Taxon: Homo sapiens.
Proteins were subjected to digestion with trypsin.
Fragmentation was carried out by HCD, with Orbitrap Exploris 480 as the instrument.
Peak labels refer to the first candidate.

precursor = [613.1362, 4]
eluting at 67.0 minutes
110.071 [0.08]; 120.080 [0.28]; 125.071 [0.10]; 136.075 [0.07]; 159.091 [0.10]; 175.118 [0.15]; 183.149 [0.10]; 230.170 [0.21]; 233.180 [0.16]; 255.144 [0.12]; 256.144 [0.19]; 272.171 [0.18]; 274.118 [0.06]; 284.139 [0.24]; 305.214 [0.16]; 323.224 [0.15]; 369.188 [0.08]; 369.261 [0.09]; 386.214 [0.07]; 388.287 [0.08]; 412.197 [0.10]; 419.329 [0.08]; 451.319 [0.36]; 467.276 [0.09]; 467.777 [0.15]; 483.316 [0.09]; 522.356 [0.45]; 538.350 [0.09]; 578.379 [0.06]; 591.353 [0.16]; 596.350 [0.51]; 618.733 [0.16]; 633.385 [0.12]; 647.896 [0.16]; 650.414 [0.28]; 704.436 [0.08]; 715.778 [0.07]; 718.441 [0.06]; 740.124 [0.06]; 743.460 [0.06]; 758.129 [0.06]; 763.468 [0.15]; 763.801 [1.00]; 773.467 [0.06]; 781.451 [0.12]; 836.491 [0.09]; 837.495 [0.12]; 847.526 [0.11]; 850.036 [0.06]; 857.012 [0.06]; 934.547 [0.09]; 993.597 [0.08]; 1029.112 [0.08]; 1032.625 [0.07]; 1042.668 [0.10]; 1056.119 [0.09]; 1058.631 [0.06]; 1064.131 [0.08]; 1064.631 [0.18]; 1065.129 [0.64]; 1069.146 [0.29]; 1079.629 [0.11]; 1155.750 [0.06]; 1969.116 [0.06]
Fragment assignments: no assignments
Candidate: no peptide assigned